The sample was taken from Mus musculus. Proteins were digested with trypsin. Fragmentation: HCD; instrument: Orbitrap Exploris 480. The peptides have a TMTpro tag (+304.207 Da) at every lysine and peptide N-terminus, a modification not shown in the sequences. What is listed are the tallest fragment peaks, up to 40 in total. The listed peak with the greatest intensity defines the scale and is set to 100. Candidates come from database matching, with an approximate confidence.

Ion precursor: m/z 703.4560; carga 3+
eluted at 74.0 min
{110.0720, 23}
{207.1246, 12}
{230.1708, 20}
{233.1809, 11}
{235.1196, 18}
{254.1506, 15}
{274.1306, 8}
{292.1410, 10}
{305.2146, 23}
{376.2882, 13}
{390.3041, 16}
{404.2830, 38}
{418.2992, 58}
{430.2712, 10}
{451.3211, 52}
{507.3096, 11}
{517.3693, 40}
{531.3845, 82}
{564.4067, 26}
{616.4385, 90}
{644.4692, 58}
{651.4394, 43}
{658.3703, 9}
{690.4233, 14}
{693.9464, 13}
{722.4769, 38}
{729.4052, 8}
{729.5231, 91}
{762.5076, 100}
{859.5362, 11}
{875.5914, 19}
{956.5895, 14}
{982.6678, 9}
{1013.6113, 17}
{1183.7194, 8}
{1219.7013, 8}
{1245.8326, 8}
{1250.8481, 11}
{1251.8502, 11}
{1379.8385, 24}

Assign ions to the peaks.
  451.3211 y1
  564.4067 y2
  651.4394 y3
  722.4769 y4
  859.5362 y5
  430.2712 y5++
  956.5895 y6
  1013.6113 y7
  507.3096 y7++
  1183.7194 y9
  1379.8385 y11
  690.4233 y11++
  404.2830 b1
  517.3693 b2
  616.4385 b3
  729.5231 b4
  982.6678 b7
  693.9464 b11++
  376.2882 a1
  207.1246 internal-PH-CO
  235.1196 internal-PH
  254.1506 internal-PVG
  292.1410 internal-GPH
  110.0720 immonium H
  305.2146 intact tag

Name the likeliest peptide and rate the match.
VIVIPVGIGPHASLK
Certainty: confident

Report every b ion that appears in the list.
b1, b2, b3, b4, b7 and b11.